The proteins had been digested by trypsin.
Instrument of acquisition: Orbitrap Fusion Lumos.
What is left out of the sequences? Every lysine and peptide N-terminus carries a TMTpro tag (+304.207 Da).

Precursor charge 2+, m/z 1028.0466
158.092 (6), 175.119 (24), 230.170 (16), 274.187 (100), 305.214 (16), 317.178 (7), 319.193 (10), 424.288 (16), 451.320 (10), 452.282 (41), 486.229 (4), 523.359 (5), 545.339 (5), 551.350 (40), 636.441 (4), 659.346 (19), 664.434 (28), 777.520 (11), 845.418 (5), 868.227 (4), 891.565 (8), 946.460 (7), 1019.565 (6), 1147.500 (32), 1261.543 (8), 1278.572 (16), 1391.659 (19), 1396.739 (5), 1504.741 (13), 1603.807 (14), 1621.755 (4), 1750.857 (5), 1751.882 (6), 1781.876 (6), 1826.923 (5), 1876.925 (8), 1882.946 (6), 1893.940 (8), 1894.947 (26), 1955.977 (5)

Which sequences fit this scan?
  FVLINW[Dioxidation]TGEGVNDVR	fairly high

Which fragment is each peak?
  175.119 y(1) +R
  274.187 y(2) +V
  659.346 y(6)
  845.418 y(8) +GE
  946.460 y(9) +T
  1278.572 y(11) +NW[Dioxidation]
  1391.659 y(12) +I
  1504.741 y(13) +L
  1603.807 y(14) +V
  452.282 b(1) +F
  551.350 b(2) +V
  664.434 b(3) +L
  777.520 b(4) +I
  891.565 b(5) +N
  1396.739 b(9)
  158.092 y(1)-NH3
  486.229 y(4)-NH3
  1147.500 y(10)-NH3
  1261.543 y(11)-NH3
  424.288 a(1)
  523.359 a(2)
  636.441 a(3)
  305.214 whole tag

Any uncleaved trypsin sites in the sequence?
No, none.